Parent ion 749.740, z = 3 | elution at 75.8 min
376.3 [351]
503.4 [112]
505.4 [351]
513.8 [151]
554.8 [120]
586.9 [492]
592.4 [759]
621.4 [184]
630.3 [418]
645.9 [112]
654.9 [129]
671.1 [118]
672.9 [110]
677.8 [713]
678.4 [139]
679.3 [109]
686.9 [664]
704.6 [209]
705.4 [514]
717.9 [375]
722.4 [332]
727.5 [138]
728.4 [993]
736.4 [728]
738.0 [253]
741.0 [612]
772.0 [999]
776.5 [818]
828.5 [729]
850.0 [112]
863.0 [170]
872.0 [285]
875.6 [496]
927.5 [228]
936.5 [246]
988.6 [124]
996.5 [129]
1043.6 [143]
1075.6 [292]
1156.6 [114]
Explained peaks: 376.3 y1+ +K[TMT6plex]; 505.4 y2+ +E; 592.4 y3+ +S; 705.4 y4+ +L; 776.5 y5+ +A; 875.6 y6+ +V; 988.6 y7+ +L; 1075.6 y8+ +S; 671.1 y10++ +HQ; 850.0 y14++; 586.9 b9++; 630.3 b10++ +S; 686.9 b11++ +L; 736.4 b12++ +V; 772.0 b13++ +A; 828.5 b14++ +L; 872.0 b15++ +S; 936.5 b16++ +E; 513.8 b8-H2O++; 621.4 b10-H2O++; 677.8 b11-H2O++; 727.5 b12-H2O++; 863.0 b15-H2O++; 927.5 b16-H2O++
Suggested sequence: [TMT6plex]-GM[Oxidation]DASLSHQSLVALSEK[TMT6plex]
Confidence: 99%
Could also be: n/a
Modified residues: a TMT 6/10/11-plex tag on the N-terminus, oxidation on M2 and a TMT 6/10/11-plex tag on K17 | Theoretical neutral mass: 2246.1982 Da | Intensity explained: 72% | Backbone bonds with an ion: 10 of 16 | Source protein: HAUS augmin-like complex subunit 1 (HAUS1, Q96CS2) | Location: 207-223 | Protein's organism: Homo sapiens

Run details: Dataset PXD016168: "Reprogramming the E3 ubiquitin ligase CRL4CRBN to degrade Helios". Sample from Homo sapiens. Sample conditions: run type: fraction series; strain: Jurkat; material: cells; health: T-cell acute lymphoblastic leukemia cell line; time: 4 hours; tmt channels: vehicle (DMSO) x3, ALV1 1 µM, ALV2 1 µM; fraction: 3. Enzyme: trypsin. Instrument = Orbitrap Fusion Lumos; fragmentation = CID. Fragment m/z values are accurate only to about 0.5.